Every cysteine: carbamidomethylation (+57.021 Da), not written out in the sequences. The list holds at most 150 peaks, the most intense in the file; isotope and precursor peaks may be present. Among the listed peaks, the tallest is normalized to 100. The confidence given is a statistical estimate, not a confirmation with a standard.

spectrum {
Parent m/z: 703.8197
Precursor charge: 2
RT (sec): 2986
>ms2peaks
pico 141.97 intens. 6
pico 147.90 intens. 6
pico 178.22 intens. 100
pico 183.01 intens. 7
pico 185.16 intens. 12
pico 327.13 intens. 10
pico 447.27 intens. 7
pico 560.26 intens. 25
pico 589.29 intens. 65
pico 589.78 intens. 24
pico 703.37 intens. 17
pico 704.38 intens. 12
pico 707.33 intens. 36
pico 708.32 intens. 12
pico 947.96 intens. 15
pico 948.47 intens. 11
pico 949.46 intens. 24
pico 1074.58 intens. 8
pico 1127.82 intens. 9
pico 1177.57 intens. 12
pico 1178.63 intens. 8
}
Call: DNPMK(gg)FPCQR
Confidence: near certain, 99%
Monoisotopic mass: 1405.6231 Da; Matched intensity: 46%; Bonds covered: 5 of 9; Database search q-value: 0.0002; Organism: Bos taurus; Precursor neutral mass: 1405.625 Da; Stretches of unproven order: D1-N2, P7-R10
Peak assignments: 327.13 (b3) | 560.26 (y4) | 589.29 (y8++) | 589.78 (y8++ M+1) | 707.33 (y5) | 949.46 (y6) | 1177.57 (y8)

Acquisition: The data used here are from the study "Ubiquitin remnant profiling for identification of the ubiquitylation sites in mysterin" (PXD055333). Species: Homo sapiens. The sample: strain: HEK293T; material: cells; extract: K-ε-GG ubiquitin remnant peptide enrichment. The peptides result from digestion with trypsin. Instrument = Orbitrap Fusion Lumos; fragmentation = HCD.